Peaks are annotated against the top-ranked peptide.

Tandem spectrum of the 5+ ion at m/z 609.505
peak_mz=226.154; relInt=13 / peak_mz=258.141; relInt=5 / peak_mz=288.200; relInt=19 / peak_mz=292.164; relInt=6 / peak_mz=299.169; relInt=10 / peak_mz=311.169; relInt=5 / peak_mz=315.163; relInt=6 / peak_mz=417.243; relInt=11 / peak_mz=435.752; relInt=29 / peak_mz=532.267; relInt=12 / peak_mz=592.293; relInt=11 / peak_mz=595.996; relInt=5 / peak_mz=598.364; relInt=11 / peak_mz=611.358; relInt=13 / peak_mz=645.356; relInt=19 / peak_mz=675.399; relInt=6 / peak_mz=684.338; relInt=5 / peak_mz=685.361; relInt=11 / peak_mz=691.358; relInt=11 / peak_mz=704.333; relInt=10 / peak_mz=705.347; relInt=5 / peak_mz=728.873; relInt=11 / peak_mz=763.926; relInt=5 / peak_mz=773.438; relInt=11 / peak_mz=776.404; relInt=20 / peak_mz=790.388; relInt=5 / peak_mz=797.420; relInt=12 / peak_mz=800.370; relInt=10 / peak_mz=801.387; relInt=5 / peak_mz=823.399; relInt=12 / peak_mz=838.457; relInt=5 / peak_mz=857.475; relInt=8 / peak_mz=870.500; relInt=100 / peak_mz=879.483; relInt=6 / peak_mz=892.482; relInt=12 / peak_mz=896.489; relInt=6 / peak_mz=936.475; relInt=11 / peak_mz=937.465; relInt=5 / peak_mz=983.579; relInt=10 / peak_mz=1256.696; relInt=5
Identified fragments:
  226.154 int(PK)
  288.200 y2
  292.164 b2
  315.163 int(ADK)
  417.243 y3
  435.752 y7²⁺
  532.267 y4
  645.356 y5
  691.358 y18³⁺
  763.926 y13²⁺
  773.438 y6
  870.500 y7
  892.482 y16²⁺
  983.579 y8
  1256.696 y10
Call: YKAAFTEC(cam)C(cam)QAADKAAC(cam)LLPKLDELR selected as M+1
Confidence in the match: 0.90
Other possibilities: none in contention
PTMs: carbamidomethylation on C8, carbamidomethylation on C9 and carbamidomethylation on C17 | Molecular formula: C131H212N36O41S3 | Monoisotopic mass: 3041.4773 Da | Intensity explained: 56% | Bond coverage: 12 of 25 | Organism: Homo sapiens

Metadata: The sample comes from Homo sapiens. Digestion: trypsin. Acquired with HCD fragmentation.